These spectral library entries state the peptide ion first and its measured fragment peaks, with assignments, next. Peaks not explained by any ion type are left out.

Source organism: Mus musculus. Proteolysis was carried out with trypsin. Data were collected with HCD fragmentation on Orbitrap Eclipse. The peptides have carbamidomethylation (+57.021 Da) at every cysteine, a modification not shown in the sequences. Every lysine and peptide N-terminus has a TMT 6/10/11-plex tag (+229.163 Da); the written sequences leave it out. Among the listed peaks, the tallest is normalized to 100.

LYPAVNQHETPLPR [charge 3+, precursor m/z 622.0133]
230.170|100.0 [whole tag]
506.318|68.4 [b2]
674.407|56.5 [b4]
110.071|55.7 [imm. H]
343.254|41.3 [b1]
255.145|29.1 [y2-NH3]
712.399|28.4 [y6]
482.309|26.0 [y4]
583.356|24.6 [y5]
175.119|21.8 [y1]
315.259|18.5 [a1]
849.457|18.1 [y7]
773.475|18.0 [b5]
136.076|13.8 [imm. Y]
887.518|13.7 [b6]
272.172|12.8 [y2]
646.413|12.6 [a4]
1015.576|9.6 [b7]
249.098|9.1 [internal HE-H2O]
267.109|8.9 [internal HE]
478.323|8.6 [a2]
694.388|7.8 [y6-H2O]
603.371|6.2 [b3]
1091.558|6.2 [y9]
745.481|6.1 [a5]
Reliability: 99%

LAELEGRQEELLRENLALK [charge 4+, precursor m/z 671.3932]
842.480|100.0 [b6]
230.170|94.3 [whole tag]
543.333|63.6 [b3]
376.275|52.6 [y1]
633.372|52.1 [y14^3]
560.396|48.5 [y3]
343.254|48.4 [b1]
489.359|47.5 [y2]
785.459|40.5 [b5]
692.867|35.1 [b10^2]
656.417|31.8 [b4]
749.408|30.4 [b11^2]
315.259|26.2 [a1]
997.031|24.2 [b15-NH3^2]
649.921|19.4 [y9^2]
414.291|19.2 [b2]
778.963|17.8 [y11^2]
805.950|16.6 [b12^2]
780.773|15.2 [y18^3]
875.487|14.9 [b13-NH3^2]
499.795|14.0 [b7^2]
673.480|13.4 [y4]
714.443|13.4 [y10^2]
628.345|12.4 [b9^2]
940.009|12.3 [b14-NH3^2]
941.040|12.0 [y14-NH3^2]
714.080|11.1 [y16^3]
834.482|10.9 [y12-NH3^2]
916.564|10.8 [y6]
787.523|9.7 [y5]
515.339|9.3 [a3]
Reliability: 99%

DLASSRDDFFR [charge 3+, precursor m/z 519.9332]
175.119|100.0 [y1]
230.170|64.0 [whole tag]
545.272|60.3 [b8^2]
120.081|50.6 [imm. F]
345.197|35.9 [b1]
469.255|34.6 [y3]
458.281|28.6 [b2]
529.318|24.8 [b3]
158.092|20.7 [y1-NH3]
699.309|15.3 [y5]
607.301|15.2 [y10^2]
584.282|12.3 [y4]
487.759|11.0 [b7^2]
616.349|10.4 [b4]
112.087|9.2 [imm. R-NH3]
Reliability: 99%